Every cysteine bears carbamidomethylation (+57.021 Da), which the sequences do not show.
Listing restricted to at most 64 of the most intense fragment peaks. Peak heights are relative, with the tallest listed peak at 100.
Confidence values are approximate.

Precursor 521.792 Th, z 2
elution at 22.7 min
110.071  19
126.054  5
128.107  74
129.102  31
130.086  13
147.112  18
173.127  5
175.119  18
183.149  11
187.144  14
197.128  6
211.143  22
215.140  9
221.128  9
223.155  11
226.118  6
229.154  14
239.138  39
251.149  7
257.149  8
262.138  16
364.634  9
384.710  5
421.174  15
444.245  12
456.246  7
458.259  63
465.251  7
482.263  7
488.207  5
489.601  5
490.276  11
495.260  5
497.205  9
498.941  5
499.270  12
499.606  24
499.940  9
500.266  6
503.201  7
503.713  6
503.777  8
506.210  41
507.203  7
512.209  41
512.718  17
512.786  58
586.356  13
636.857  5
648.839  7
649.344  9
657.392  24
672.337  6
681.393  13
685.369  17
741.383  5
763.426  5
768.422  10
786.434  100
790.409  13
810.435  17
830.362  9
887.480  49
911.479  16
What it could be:
1) [Acetyl]-LTEAKPVDK | confident, 99%
Calculated monoisotopic mass: 1041.5706 Da
Bond coverage: 7 of 8
Source protein: Large ribosomal subunit protein bL12m (MRPL12, P52815)
Location: 134-142
Protein's organism: Homo sapiens
Stretches of unproven order: P6-V7
Labelled peaks: 128.11 is a1, 129.10 is y1-H2O, 130.09 is y1-NH3, 147.11 is y1, 197.13 is internal PV, 229.15 is a2, 239.14 is b2-H2O, 257.15 is b2, 262.14 is y2, 444.25 is y8++, 458.26 is y4, 512.79 is p-H2O++, 586.36 is y5, 657.39 is y6, 763.43 is b7-H2O, 768.42 is y7-H2O, 786.43 is y7, 887.48 is y8

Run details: The specimen is from Homo sapiens. Enzyme: trypsin. MS2 fragmentation method: HCD.